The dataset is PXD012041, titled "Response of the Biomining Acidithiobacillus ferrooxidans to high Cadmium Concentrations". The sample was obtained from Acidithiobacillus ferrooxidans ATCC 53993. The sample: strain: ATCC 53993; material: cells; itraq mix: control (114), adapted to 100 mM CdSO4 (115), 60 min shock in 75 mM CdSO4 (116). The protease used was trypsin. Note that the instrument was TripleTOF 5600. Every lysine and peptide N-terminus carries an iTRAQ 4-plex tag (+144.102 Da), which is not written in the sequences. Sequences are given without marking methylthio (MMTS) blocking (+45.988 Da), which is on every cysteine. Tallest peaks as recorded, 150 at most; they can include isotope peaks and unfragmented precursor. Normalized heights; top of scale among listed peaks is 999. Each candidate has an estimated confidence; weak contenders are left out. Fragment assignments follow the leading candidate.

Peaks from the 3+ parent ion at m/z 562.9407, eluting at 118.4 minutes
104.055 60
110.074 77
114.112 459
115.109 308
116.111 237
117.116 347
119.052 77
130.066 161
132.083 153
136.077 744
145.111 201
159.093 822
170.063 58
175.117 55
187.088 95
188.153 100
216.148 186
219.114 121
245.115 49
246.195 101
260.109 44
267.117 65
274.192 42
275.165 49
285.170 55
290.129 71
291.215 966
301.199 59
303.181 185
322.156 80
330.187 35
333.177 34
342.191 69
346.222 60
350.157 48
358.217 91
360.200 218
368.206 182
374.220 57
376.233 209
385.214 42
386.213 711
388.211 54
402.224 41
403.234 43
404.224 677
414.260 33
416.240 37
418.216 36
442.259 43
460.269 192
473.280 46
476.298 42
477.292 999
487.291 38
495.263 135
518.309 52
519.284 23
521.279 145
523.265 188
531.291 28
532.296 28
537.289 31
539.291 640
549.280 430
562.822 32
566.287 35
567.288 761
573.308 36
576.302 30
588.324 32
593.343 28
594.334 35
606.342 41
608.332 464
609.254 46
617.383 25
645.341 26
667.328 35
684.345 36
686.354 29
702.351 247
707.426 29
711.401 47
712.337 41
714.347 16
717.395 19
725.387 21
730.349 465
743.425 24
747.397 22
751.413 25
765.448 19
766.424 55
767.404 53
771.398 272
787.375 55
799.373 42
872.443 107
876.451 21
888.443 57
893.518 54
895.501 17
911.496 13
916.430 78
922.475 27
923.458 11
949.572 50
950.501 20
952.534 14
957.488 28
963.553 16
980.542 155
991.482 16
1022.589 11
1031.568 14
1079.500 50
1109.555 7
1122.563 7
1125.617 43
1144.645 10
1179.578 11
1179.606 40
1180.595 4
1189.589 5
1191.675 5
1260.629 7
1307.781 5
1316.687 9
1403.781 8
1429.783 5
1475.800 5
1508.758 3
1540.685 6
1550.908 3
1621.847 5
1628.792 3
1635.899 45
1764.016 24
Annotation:
mz,ion
291.215,y1
477.292,y2
608.332,y3
771.398,y4
957.488,y5
216.148,b1
303.181,b2
404.224,b3
567.288,b4
730.349,b5
916.430,b6
1079.500,b7
274.192,y1-NH3
460.269,y2-NH3
285.170,b2-H2O
386.213,b3-H2O
549.280,b4-H2O
712.337,b5-H2O
188.153,a1
376.233,a3
539.291,a4
104.055,immonium M
136.077,immonium Y
159.093,immonium W
145.111,whole tag
114.112,tag reporter
115.109,tag reporter
116.111,tag reporter
117.116,tag reporter
First choice: ASTYYWYMWK
Chance of being right: 99%
Modifications: only the fixed ones
Formula: C78[13C]6H111N15[15N]2O18S
Matched intensity: 67%
Bond coverage: 9 of 9
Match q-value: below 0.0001